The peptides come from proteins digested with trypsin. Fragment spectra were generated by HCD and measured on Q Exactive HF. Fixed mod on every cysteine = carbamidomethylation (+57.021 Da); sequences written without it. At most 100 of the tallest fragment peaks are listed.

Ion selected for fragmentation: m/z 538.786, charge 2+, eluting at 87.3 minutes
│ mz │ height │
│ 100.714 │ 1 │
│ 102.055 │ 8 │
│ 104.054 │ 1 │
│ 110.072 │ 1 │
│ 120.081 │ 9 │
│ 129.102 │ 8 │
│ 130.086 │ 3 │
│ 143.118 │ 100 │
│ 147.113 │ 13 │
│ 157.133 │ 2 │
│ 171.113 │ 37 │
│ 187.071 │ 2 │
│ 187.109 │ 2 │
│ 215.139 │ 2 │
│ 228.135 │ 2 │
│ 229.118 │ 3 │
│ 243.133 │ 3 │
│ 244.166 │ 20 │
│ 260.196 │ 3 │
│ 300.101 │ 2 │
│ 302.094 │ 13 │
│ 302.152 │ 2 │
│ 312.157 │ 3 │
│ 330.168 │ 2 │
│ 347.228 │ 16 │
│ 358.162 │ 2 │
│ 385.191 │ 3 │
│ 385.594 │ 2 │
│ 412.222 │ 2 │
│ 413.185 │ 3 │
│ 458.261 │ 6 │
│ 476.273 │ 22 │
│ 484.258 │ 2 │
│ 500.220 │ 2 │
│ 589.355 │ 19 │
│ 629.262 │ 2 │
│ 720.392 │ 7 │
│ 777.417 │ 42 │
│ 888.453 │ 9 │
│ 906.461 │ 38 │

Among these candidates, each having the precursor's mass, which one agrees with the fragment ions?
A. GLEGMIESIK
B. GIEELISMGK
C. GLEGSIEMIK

Choice A, GLEGMIESIK. Matched b and y ions by option: 9 for A, 4 for B and 6 for C.

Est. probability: 0.99
Labelled peaks: 102.055 (E immonium), 104.054 (M immonium), 129.102 (y1-H2O), 130.086 (y1-NH3), 143.118 (a2), 147.113 (y1), 171.113 (b2), 187.071 (internal EG), 215.139 (internal LE-CO), 243.133 (internal LE), 260.196 (y2), 302.152 (internal GMI), 312.157 (internal IES-H2O), 330.168 (internal IES), 347.228 (y3), 458.261 (y4-H2O), 476.273 (y4), 589.355 (y5), 720.392 (y6), 777.417 (y7), 888.453 (y8-H2O), 906.461 (y8)